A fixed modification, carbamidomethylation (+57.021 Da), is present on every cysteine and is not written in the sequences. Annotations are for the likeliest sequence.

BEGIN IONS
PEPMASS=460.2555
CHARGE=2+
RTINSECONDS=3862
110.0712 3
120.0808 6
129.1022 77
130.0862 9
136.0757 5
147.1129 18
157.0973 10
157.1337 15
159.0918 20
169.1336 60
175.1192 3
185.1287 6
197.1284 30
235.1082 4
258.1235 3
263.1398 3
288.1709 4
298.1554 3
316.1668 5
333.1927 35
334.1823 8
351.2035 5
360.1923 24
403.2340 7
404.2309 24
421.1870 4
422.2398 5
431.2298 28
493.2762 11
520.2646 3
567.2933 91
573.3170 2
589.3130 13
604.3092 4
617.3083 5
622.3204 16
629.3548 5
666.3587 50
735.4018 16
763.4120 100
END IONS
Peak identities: 147.1129 = y1 +K | 333.1927 = y2 +W | 404.2309 = y3 +A | 567.2933 = y4 +Y | 666.3587 = y5 +V | 763.4120 = y6 +P | 157.0973 = b2 +GV | 130.0862 = y1-NH3 | 316.1668 = y2-NH3 | 129.1022 = a2 | 169.1336 = internal-VP-CO | 197.1284 = internal-VP | 235.1082 = internal-YA | 258.1235 = internal-AW | 263.1398 = internal-VY | 360.1923 = internal-PVY | 421.1870 = internal-YAW | 431.2298 = internal-PVYA | 617.3083 = internal-PVYAW | 136.0757 = Y immonium | 159.0918 = W immonium
Top hit: GVPVYAWK
Certainty: 99%
Modified residues: none; Monoisotopic mass: 918.4963 Da; Precursor error: +0.1 ppm; Matched intensity: 82%; Cleavages seen: 6 of 7; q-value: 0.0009
Further peaks fit a co-eluting peptide: ALIEAAGFK [z=2] - 185.1287 = b2 | 351.2035 = y3 | 422.2398 = y4 | 493.2762 = y5 | 622.3204 = y6 | 735.4018 = y7

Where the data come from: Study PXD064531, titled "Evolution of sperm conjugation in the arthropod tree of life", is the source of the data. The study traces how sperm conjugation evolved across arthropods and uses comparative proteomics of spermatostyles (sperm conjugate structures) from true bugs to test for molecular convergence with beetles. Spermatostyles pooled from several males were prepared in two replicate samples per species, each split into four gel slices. Conditions of this sample: organism: Cuerna striata; material: spermatostyles (pooled from several males); extract: SDS-PAGE gel slice, in-gel tryptic digest; fraction: gel slice 2. Digestion: trypsin. Spectra from Orbitrap Fusion Lumos.